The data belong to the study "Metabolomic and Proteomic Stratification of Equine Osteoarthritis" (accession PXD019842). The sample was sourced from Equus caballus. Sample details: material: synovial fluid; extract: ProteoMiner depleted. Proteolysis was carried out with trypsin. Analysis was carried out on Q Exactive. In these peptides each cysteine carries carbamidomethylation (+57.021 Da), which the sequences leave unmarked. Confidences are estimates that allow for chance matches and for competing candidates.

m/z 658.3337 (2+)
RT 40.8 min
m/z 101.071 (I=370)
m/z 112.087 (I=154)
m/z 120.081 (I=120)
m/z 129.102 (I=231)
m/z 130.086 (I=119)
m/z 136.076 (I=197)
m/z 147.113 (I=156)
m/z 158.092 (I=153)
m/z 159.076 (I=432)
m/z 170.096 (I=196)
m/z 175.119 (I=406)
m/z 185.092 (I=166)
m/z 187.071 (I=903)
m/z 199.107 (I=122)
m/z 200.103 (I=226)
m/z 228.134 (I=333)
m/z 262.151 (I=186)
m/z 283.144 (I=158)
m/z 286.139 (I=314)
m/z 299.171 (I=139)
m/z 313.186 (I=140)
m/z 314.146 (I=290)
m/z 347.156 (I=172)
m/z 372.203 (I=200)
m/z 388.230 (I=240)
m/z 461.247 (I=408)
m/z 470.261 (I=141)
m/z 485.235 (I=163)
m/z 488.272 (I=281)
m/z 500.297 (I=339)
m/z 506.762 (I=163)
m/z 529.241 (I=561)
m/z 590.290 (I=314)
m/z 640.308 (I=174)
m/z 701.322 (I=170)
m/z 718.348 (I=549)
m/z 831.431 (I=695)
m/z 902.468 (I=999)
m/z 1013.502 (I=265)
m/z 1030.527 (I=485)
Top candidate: DAVQALQEAQSR [near certain, 99%]
Mods: none
Molecular formula: C53H90N18O21
Calculated monoisotopic mass: 1314.6528 Da
Precursor error: +0.0 ppm
Backbone bonds with an ion: 9 of 11
Organism: Equus caballus
Precursor neutral mass: 1314.653 Da
Fragment annotation:
175.119	y1
262.151	y2
461.247	y4
590.290	y5
718.348	y6
831.431	y7
902.468	y8
1030.527	y9
187.071	b2
286.139	b3
485.235	b5
158.092	y1-NH3
372.203	y3-H2O
701.322	y6-NH3
1013.502	y9-NH3
506.762	y9-H2O++
159.076	a2
200.103	QA internal
228.134	VQ internal
299.171	AVQ internal
313.186	QAL internal
101.071	immonium Q
112.087	immonium R-NH3